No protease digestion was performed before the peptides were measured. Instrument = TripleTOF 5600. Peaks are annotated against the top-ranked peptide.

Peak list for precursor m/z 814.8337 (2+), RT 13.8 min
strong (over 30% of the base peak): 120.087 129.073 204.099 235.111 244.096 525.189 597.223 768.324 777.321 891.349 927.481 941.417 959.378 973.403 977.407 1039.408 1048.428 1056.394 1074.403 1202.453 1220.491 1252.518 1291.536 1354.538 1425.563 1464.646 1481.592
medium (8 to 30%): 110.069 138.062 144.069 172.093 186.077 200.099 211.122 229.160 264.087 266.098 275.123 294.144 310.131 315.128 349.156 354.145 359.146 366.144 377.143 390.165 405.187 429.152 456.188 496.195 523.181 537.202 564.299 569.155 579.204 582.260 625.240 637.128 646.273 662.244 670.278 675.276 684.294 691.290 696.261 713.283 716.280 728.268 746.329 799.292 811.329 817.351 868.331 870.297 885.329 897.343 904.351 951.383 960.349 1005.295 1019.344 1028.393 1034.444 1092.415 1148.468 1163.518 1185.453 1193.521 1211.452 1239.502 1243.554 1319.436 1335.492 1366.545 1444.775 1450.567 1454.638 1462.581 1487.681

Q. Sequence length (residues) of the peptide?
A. 16 amino acid residues.

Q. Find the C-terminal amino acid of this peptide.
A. G (glycine).

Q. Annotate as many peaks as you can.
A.
* 110.069 = imm. H
* 204.099 = y3
* 235.111 = a2
* 244.096 = int. DAG
* 315.128 = int. DAGA
* 349.156 = a3
* 354.145 = int. DTH
* 377.143 = b3
* 390.165 = y5
* 496.195 = b9++
* 579.204 = b5
* 662.244 = b6-H2O
* 675.276 = y14-NH3++
* 713.283 = b13++
* 768.324 = b15-H2O++
* 777.321 = b15++
* 799.292 = b7-H2O
* 904.351 = b8
* 1074.403 = b10-H2O
* 1092.415 = b10
* 1239.502 = b11
* 1252.518 = y13
* 1354.538 = b12
* 1366.545 = y14
* 1425.563 = b13

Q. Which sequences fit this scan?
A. DFNSDTHSSTFDAGAG [firm]